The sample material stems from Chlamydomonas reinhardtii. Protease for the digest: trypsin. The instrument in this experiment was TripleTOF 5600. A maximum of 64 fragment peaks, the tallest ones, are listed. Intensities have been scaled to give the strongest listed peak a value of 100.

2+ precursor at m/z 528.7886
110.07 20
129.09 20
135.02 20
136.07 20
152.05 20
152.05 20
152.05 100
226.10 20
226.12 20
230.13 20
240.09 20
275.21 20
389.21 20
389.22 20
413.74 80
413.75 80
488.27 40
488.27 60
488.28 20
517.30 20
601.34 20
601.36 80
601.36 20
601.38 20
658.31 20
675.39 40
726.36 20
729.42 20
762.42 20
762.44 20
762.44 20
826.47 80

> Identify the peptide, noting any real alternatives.
ETPQIVVDR - 0.99

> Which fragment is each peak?
389.22 is y3 +VDR; 488.28 is y4 +V; 601.36 is y5 +I; 729.42 is y6 +Q; 826.47 is y7 +P; 413.74 is y7 2+

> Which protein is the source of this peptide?
Uncharacterized protein (CHLRE_07g329000v5, A8IHE9), residues 49 to 57.